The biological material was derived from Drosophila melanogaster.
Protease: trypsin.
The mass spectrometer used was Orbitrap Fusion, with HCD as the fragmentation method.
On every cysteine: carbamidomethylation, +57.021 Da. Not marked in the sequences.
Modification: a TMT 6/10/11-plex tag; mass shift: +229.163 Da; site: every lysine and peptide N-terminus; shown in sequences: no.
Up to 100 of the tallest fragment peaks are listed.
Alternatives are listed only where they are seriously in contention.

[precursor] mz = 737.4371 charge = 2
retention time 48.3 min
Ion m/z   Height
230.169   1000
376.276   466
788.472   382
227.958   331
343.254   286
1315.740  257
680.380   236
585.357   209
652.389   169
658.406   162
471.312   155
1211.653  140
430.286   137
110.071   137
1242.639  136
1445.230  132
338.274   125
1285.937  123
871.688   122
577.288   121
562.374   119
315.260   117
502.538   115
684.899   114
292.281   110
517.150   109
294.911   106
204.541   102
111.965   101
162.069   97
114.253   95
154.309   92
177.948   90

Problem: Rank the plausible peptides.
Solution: LQNTPESVK (confidence 99%)

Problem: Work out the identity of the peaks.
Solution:
230.17: intact tag
376.28: y1+
788.47: y5+
343.25: b1+
585.36: b3+
471.31: b2+
562.37: y3+
315.26: a1+

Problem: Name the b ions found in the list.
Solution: b1, b2 and b3.

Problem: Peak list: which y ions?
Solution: y1, y3 and y5.